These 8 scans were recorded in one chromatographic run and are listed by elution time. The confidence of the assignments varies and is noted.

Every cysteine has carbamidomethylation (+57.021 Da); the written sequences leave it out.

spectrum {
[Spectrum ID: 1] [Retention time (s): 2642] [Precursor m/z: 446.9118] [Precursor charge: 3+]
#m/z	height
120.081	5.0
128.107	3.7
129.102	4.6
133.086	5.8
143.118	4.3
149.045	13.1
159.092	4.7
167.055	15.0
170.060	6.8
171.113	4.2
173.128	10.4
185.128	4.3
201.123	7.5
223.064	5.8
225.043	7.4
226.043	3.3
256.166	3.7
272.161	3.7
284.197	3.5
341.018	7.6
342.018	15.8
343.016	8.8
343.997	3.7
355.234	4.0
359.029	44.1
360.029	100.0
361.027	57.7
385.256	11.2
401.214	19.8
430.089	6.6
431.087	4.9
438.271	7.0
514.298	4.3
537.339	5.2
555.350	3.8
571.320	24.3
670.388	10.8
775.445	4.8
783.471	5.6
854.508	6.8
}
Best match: WYTIFKDPIR
Match probability: 60%
Runners-up: other (40%)
Fragment matches: y3 = 385.26 | y6 = 775.45 | F immonium = 120.08 | W immonium = 159.09

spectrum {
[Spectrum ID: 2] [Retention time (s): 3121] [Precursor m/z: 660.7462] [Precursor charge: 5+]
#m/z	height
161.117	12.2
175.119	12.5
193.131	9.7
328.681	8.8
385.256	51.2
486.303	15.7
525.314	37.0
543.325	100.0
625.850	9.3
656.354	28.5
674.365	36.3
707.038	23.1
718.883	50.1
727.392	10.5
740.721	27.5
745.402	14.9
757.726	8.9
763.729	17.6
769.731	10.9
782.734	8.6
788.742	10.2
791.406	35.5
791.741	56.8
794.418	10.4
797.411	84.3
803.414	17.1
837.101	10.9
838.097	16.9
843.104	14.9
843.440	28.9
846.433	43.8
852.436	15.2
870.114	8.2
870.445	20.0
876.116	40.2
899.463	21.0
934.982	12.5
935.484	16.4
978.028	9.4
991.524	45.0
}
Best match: RPQILGGLSRGDADFVDAIHTSTFAMGTPIR
Match probability: 99%
PTMs: none
Chemical formula: C144H231N43O44S
Monoisotopic mass: 3298.6881 Da
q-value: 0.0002
Residues whose order the peaks leave open: R1-D12, A13-D14, F15-D17, P29-I30
Fragment matches: y1 = 175.12 | y3 = 385.26 | y3 2+ = 193.13 | y4 = 486.30 | y5 = 543.33 | y6 = 674.37 | y7 = 745.40 | b12 2+ = 625.85 | b14 2+ = 718.88 | b17 2+ = 899.46 | b18 2+ = 934.98 | b19 2+ = 991.52 | b20 3+ = 707.04 | b21 3+ = 740.72 | b22 3+ = 769.73 | b23 3+ = 803.41 | b24 3+ = 852.44 | b25 3+ = 876.12 | y5-H2O = 525.31 | y6-H2O = 656.35 | y6-H2O 2+ = 328.68 | y7-H2O = 727.39 | b18 2+ isotope = 935.48

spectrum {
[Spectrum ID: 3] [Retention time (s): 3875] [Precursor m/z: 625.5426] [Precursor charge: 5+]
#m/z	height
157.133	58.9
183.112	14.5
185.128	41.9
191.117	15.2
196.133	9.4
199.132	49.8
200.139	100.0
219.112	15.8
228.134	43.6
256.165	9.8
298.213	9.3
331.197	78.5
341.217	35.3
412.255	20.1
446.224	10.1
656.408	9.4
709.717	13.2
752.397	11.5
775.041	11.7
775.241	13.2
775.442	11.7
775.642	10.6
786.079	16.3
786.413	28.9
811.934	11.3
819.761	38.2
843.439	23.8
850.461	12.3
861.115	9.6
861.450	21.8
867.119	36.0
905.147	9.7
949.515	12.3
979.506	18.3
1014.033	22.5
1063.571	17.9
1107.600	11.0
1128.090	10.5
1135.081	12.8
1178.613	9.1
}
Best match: NLLAIAATTEVEFKEATTIKEYIKDPSK
Match probability: 99%
PTMs: none
Chemical formula: C141H231N33O46
Monoisotopic mass: 3122.6751 Da
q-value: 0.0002
Residues whose order the peaks leave open: N1-L2, F13-K14, E15-I19, Y22-K24, P26-K28
Fragment matches: y3 = 331.20 | y4 = 446.22 | y7 = 850.46 | y8 = 979.51 | y9 = 1107.60 | y14 2+ = 811.93 | y16 2+ = 949.52 | y17 2+ = 1014.03 | y18 2+ = 1063.57 | y19 2+ = 1128.09 | y19 3+ = 752.40 | y20 2+ = 1178.61 | y20 3+ = 786.08 | y21 3+ = 819.76 | y22 3+ = 843.44 | y23 3+ = 867.12 | b2 = 228.13 | b3 = 341.22 | b4 = 412.26 | a2 = 200.14 | int(LA-CO) = 157.13 | int(LA) = 185.13 | int(AIA) = 256.17 | int(LLA) = 298.21 | y20 3+ isotope = 786.41

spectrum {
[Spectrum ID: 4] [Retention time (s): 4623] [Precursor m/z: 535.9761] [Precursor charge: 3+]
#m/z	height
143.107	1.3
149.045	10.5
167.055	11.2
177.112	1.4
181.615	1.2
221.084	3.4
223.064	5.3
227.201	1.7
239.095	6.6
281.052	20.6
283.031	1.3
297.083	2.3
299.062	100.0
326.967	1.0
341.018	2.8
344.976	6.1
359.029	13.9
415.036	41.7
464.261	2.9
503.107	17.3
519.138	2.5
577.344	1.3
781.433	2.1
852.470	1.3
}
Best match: SGAIVVGGLAGFIFAAR
Match probability: 90%
PTMs: none
Chemical formula: C75H120N20O19
Monoisotopic mass: 1604.9039 Da
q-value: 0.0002
Residues whose order the peaks leave open: S1-L9, G11-F12, F14-R17
Fragment matches: y4 = 464.26 | y5 = 577.34 | y7 = 781.43 | y8 = 852.47

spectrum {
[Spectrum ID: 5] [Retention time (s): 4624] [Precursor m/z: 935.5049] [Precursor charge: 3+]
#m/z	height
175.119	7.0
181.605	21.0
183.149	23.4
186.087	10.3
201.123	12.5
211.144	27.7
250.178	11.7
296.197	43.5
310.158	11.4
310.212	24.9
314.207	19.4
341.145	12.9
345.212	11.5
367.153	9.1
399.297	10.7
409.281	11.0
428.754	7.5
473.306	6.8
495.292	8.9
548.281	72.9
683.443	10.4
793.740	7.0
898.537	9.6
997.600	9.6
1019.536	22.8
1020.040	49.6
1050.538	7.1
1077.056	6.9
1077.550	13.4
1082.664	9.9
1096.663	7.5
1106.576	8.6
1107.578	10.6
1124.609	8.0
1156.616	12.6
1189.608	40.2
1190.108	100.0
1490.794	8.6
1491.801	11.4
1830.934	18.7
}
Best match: ISIIPQDPVLFSATIRYNLDPFER
Match probability: 90%
PTMs: none
Chemical formula: C130H202N32O37
Monoisotopic mass: 2803.4909 Da
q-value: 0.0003
Residues whose order the peaks leave open: I1-S2, P5-Q6, P8-D20, P21-E23
Fragment matches: y1 = 175.12 | y4 = 548.28 | y17 2+ = 1019.54 | y18 2+ = 1077.06 | y20 2+ = 1189.61 | b2 = 201.12 | b3 = 314.21 | b3-H2O = 296.20 | b4-H2O = 409.28 | int(PVL) = 310.21 | int(PQD) = 341.15 | y17 2+ isotope = 1020.04 | y18 2+ isotope = 1077.55 | y20 2+ isotope = 1190.11

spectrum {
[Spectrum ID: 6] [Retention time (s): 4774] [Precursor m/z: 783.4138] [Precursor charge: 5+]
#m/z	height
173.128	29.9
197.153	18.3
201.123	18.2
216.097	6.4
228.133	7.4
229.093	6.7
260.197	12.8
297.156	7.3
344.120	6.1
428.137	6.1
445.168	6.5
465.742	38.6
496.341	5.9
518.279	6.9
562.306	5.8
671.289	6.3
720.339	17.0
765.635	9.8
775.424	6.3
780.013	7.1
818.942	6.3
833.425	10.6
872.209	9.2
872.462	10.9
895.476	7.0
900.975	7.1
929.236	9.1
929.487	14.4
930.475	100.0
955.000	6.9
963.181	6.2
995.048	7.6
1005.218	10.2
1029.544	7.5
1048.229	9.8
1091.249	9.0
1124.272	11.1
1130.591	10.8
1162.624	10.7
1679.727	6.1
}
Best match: VTNNDVQEYIKIYESKLQQFLTKTVPLSDEEIK
Match probability: 90%
PTMs: none
Chemical formula: C176H282N42O58
Monoisotopic mass: 3912.0408 Da
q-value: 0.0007
Residues whose order the peaks leave open: V1-T2, N3-Q7, Y9-K16, L17-K23, S28-D29, I32-K33
Fragment matches: y2 = 260.20 | y4 = 518.28 | y6 = 720.34 | y7 = 833.43 | y8 = 930.48 | y8 2+ = 465.74 | y9 = 1029.54 | y10 = 1130.59 | y17 2+ = 995.05 | y25 3+ = 1005.22 | y26 3+ = 1048.23 | b2 = 201.12 | b3-H2O = 297.16 | a2 = 173.13 | parent-NH3 5+ = 780.01 | int(TN) = 216.10 | int(VQ) = 228.13 | int(NN) = 229.09 | int(NND) = 344.12 | int(TNND) = 445.17 | int(PLSDEE) = 671.29

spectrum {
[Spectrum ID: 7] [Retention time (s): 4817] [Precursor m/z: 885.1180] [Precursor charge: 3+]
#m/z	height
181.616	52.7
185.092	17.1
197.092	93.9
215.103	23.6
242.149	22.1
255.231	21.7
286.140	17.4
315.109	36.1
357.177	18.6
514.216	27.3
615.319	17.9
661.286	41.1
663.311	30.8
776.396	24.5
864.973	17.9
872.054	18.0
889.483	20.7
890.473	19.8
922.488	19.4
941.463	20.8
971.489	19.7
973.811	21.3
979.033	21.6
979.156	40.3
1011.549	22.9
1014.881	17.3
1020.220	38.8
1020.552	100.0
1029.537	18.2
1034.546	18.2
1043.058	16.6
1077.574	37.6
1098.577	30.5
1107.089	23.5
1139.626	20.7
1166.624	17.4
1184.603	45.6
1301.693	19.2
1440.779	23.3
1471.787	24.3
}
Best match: [+42.0106]-TAAPYNYNYIFKYIIIGDMGVGK
Match probability: 90%
PTMs: acetylation on the N-terminus
Chemical formula: C126H185N27O34S
Monoisotopic mass: 2652.3298 Da
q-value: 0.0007
Residues whose order the peaks leave open: T1-A2, P4-I10, F11-I14, G17-K23
Fragment matches: y7 = 663.31 | y8 = 776.40 | y9 = 889.48 | y13 = 1440.78 | y20 2+ = 1184.60 | b2 = 215.10 | b3 = 286.14 | b2-H2O = 197.09

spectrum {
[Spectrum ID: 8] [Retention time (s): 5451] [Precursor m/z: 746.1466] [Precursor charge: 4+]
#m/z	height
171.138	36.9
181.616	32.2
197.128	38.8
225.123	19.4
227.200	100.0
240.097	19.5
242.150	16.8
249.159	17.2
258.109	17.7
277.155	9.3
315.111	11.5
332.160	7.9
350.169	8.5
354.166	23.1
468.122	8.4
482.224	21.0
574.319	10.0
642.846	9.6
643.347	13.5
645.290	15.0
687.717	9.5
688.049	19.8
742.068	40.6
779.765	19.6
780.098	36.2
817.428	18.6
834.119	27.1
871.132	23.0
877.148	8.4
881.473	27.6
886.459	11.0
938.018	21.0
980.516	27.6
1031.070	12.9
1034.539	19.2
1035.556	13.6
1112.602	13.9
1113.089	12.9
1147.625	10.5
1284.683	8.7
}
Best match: [-17.0265]-QLEQYIYSVIKSYVHLESTAKNSGIK
Match probability: 90%
PTMs: cyclisation to pyroglutamate on the N-terminus
Chemical formula: C136H213N33O42
Monoisotopic mass: 2980.5546 Da
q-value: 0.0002
Residues whose order the peaks leave open: Q1-L2, S8-V9, S12-V14, E17-K26
Fragment matches: y10 = 1034.54 | y11 = 1147.63 | y11 2+ = 574.32 | y12 = 1284.68 | y12 2+ = 642.85 | y15 2+ = 817.43 | y16 2+ = 881.47 | y17 2+ = 938.02 | y19 2+ = 1031.07 | y19 3+ = 687.72 | y20 2+ = 1112.60 | y20 3+ = 742.07 | y21 3+ = 779.77 | y22 3+ = 834.12 | b2 = 225.12 | b3 = 354.17 | b4 = 482.22 | b5 = 645.29 | a2 = 197.13 | int(EQ-H2O) = 240.10 | int(YI-CO) = 249.16 | int(EQ) = 258.11 | int(YI) = 277.16 | int(YSV-H2O) = 332.16 | int(YSV) = 350.17 | y12 2+ isotope = 643.35 | y19 3+ isotope = 688.05 | y21 3+ isotope = 780.10

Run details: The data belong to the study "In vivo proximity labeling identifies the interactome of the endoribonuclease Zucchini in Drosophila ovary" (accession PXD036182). Organism of origin: Drosophila melanogaster. Sample conditions: material: ovary; extract: streptavidin-enriched biotinylated peptides. Digest: trypsin. MS2 spectra: HCD, acquired on Orbitrap Eclipse.